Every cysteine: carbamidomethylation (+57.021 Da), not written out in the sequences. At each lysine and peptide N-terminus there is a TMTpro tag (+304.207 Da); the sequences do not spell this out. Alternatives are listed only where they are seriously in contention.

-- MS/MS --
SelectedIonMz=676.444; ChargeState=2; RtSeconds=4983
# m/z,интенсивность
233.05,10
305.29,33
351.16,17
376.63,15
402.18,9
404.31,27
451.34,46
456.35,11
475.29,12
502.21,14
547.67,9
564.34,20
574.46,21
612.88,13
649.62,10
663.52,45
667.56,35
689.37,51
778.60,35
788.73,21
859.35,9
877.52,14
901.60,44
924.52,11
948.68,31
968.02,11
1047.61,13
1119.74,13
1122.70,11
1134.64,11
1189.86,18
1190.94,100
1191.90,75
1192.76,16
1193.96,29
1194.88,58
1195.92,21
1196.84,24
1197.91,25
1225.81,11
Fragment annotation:
451.34,y1+ +K
564.34,y2+ +L
663.52,y3+ +V
778.60,y4+ +D
877.52,y5+ +V
948.68,y6+ +A
404.31,b1+ +V
475.29,b2+ +A
574.46,b3+ +V
689.37,b4+ +D
901.60,b6+ +VL
667.56,precursor-H2O++
Assignment: VAVDVLK
Conf.: very high, 99%
Alternative assignments: none
PTMs: only the fixed ones | Explained intensity: 38% | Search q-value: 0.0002 | Source protein: ATP-dependent RNA helicase DHX8 (DHX8, Q14562) | Protein positions: 141-147 | Measured neutral mass: 1350.873 Da | Residues whose order the peaks leave open: none

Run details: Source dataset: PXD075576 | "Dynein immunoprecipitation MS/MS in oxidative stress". The sample originates from Homo sapiens. The protease here was trypsin. Fragmentation: HCD; instrument: Orbitrap Eclipse. MS2 resolution: low (0.5 m/z tolerance).